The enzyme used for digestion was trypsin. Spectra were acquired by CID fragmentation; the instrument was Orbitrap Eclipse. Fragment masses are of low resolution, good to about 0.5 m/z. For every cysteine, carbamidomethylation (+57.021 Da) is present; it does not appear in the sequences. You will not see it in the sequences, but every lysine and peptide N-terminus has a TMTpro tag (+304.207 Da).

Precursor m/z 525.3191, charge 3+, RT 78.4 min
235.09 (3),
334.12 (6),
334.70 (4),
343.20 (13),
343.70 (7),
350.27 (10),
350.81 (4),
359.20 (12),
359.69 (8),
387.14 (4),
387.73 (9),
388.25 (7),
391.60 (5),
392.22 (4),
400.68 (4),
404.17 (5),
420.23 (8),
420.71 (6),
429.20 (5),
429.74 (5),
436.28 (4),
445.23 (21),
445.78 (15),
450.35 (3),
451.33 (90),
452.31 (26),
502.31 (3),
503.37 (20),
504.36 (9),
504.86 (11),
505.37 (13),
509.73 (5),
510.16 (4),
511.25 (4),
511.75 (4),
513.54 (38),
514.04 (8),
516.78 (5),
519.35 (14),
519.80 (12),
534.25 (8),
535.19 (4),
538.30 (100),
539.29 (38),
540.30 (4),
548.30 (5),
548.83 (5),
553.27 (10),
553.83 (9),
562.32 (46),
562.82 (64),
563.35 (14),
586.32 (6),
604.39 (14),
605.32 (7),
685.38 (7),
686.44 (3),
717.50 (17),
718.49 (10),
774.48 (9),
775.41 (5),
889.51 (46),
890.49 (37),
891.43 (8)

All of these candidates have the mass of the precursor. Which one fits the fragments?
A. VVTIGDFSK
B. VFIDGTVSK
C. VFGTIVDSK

The peptide is VVTIGDFSK (A).

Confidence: confident
What each peak is:
ion	m/z
y3 2+	343.20
b4-H2O 2+	350.27
b4 2+	359.20
b5 2+	387.73
y4 2+	400.68
y5 2+	429.20
b6-H2O 2+	436.28
b6 2+	445.23
y1	451.33
y1 13C	452.31
b2	503.37
b2 13C	504.36
y2	538.30
y2 13C	539.29
b8-H2O 2+	553.27
b8 2+	562.82
b3	604.39
y3	685.38
y3 13C	686.44
b4	717.50
b4 13C	718.49
b5	774.48
b5 13C	775.41
b6	889.51